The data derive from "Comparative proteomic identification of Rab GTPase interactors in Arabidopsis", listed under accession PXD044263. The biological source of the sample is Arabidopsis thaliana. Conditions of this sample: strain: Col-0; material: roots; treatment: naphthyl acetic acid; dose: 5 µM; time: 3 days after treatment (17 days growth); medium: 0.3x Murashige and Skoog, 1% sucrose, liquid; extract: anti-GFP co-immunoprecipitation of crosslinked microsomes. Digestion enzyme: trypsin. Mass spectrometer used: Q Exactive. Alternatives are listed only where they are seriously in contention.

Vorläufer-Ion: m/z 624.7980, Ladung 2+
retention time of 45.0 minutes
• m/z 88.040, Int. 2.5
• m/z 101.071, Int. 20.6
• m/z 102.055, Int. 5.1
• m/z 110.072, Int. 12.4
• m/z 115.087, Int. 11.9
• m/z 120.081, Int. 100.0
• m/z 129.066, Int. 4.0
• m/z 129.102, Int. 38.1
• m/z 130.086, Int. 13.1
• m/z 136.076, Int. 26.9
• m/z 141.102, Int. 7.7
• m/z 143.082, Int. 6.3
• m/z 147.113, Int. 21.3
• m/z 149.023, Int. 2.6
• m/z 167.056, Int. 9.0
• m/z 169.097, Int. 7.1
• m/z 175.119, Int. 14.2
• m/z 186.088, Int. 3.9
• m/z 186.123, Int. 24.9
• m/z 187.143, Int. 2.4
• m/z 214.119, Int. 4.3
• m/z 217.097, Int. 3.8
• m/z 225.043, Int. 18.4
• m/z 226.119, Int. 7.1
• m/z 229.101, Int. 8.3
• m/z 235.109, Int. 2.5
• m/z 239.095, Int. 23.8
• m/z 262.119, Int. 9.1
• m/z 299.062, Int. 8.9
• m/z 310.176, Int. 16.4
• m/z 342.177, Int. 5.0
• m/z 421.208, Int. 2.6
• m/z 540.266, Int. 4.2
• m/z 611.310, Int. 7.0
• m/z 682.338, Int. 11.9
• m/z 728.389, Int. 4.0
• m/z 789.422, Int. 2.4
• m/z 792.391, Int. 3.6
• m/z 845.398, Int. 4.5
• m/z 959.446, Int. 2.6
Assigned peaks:
147.113 → y1
310.176 → y2
540.266 → y4
611.310 → y5
682.338 → y6
845.398 → y7
959.446 → y8
143.082 → b2
129.102 → y1-H2O
130.086 → y1-NH3
421.208 → y3-H2O
115.087 → a2
235.109 → int YA
262.119 → int FN
102.055 → imm(E)
120.081 → imm(F)
136.076 → imm(Y)
Top candidate: AAFNYAATEYK
Assignment confidence: near certain
PTMs: none
Theoretical neutral mass: 1247.5823 Da
Intensity explained: 59%
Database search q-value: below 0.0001
Measured neutral mass: 1247.581 Da
Order not fixed by the main ion series: T8-E9